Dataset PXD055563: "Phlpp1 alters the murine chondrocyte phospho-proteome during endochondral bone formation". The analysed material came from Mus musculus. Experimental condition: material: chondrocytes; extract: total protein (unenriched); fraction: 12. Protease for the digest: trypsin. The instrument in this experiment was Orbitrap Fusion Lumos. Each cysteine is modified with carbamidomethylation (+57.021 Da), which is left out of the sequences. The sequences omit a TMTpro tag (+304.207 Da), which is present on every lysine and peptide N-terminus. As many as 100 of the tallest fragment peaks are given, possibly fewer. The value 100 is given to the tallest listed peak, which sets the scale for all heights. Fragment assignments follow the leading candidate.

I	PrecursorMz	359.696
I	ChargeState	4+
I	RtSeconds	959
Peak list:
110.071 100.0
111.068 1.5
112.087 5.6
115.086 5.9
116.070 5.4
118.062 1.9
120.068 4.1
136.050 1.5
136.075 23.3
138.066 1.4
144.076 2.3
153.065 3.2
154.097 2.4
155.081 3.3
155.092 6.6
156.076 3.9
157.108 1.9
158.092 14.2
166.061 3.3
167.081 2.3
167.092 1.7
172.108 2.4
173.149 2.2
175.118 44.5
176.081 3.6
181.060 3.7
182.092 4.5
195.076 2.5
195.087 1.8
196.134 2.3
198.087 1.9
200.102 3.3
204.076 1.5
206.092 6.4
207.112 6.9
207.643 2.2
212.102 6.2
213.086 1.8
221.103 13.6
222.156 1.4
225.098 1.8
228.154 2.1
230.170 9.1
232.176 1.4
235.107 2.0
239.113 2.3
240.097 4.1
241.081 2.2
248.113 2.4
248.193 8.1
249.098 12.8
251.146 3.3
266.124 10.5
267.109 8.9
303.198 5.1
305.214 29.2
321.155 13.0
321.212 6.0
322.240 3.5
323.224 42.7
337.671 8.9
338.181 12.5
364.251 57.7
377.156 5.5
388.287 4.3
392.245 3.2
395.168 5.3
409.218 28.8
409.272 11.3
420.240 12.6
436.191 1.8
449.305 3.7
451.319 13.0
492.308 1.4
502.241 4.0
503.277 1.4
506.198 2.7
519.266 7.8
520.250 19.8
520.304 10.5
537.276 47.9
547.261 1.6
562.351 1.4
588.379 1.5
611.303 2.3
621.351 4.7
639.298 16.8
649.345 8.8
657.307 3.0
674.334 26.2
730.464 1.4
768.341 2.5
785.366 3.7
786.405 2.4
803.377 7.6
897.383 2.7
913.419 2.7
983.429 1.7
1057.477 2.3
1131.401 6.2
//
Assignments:
mz,ion
175.118,y(1) +R
338.181,y(2) +Y
409.218,y(3) +A
537.276,y(4) +Q
674.334,y(5) +H
337.671,y(5)^2
803.377,y(6) +E
157.108,y(1)-18
158.092,y(1)-17
321.155,y(2)-17
519.266,y(4)-18
520.250,y(4)-17
657.307,y(5)-17
785.366,y(6)-18
913.419,y(7)-18
172.108,int. QA-28
200.102,int. QA
207.112,int. AY-28
235.107,int. AY
239.113,int. EH-28
249.098,int. EH-18
266.124,int. HQ
267.109,int. EH
377.156,int. QEH-18
395.168,int. QEH
110.071,immonium H
112.087,immonium R-17
136.075,immonium Y
305.214,whole tag
Possible sequences:
1. LSQEHQAYR, very strong, 99%
Molecular formula: C56[13C]7H99N17[15N]2O19
Monoisotopic mass: 1434.7540 Da
Cleavages seen: 6 of 8